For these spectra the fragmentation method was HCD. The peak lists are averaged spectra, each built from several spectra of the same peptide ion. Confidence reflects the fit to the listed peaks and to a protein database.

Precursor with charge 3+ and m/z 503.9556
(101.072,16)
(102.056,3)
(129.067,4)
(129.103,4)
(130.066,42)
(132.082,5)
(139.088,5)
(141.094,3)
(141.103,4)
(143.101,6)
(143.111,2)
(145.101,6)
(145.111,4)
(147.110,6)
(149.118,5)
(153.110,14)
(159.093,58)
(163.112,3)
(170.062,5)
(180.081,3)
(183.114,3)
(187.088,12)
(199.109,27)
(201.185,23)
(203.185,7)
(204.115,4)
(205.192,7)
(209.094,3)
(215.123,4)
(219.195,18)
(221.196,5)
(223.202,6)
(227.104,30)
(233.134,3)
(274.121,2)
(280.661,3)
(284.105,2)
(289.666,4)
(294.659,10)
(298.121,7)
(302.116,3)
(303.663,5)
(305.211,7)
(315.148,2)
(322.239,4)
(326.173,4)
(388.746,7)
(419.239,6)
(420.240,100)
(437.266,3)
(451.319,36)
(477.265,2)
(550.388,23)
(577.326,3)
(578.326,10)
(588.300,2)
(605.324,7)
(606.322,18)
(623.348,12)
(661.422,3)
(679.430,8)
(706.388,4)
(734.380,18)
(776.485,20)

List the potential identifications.
[iTRAQ8plex]-DWQPEVK[iTRAQ8plex] - 0.99

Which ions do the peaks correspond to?
| m/z | ion |
|---|---|
| 101.072 | immonium Q |
| 102.056 | immonium E |
| 159.093 | immonium W |
| 199.109 | internal-PE-28 |
| 209.094 | internal-PE-18 |
| 227.104 | internal-PE |
| 305.211 | whole tag |
| 315.148 | internal-WQ |
| 326.173 | internal-PEV |
| 388.746 | y4(2+) |
| 420.240 | b1 |
| 451.319 | y1 |
| 550.388 | y2 |
| 578.326 | a2 |
| 606.322 | b2 |
| 661.422 | y3-18 |
| 679.430 | y3 |
| 706.388 | a3 |
| 734.380 | b3 |
| 776.485 | y4 |

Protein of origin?
Protein-export protein SecB (secB, P0AG86), residues 35 to 41.

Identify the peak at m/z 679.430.
mz=679.430; ion=y3; description=the last 3 residues (EVK), charge 1+